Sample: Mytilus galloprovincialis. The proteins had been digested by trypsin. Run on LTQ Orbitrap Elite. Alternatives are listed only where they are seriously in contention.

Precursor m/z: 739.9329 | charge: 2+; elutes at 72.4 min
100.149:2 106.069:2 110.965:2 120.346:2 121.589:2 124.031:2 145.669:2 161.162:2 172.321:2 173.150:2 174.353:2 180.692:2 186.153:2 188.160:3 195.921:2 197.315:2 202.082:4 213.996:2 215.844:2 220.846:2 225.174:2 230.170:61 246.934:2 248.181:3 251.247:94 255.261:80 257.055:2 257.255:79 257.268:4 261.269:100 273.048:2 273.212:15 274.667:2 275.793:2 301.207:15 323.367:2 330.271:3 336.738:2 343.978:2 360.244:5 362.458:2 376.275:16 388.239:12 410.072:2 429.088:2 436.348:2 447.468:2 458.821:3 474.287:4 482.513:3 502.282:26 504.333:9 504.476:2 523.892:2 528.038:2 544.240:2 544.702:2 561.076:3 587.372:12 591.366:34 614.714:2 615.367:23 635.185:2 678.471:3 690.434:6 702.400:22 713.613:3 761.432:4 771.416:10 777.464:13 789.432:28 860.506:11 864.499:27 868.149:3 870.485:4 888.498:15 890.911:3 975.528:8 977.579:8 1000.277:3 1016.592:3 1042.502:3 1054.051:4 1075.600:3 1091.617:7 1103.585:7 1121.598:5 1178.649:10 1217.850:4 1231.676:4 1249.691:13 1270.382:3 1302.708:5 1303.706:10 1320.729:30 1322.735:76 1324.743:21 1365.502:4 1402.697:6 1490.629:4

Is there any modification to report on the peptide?
Affirmative: a TMT 6/10/11-plex tag on the N-terminus and a TMT 6/10/11-plex tag on K10.

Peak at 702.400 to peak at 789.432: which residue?
It works out to 87.032, which fits serine (S) (residue mass 87.032).

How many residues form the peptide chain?
Residues: 10.

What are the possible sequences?
(+229.16)-ASNLSSVSQK(+229.16), 99%

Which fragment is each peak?
376.275 is y(1)+, 504.333 is y(2)+, 591.366 is y(3)+, 690.434 is y(4)+, 777.464 is y(5)+, 864.499 is y(6)+, 977.579 is y(7)+, 1091.617 is y(8)+, 1178.649 is y(9)+, 301.207 is b(1)+, 388.239 is b(2)+, 502.282 is b(3)+, 615.367 is b(4)+, 702.400 is b(5)+, 789.432 is b(6)+, 888.498 is b(7)+, 975.528 is b(8)+, 1103.585 is b(9)+, 771.416 is b(6)-H2O+, 870.485 is b(7)-H2O+, 273.212 is a(1)+, 360.244 is a(2)+, 474.287 is a(3)+, 587.372 is a(4)+, 761.432 is a(6)+, 860.506 is a(7)+, 1075.600 is a(9)+, 230.170 is cleaved tag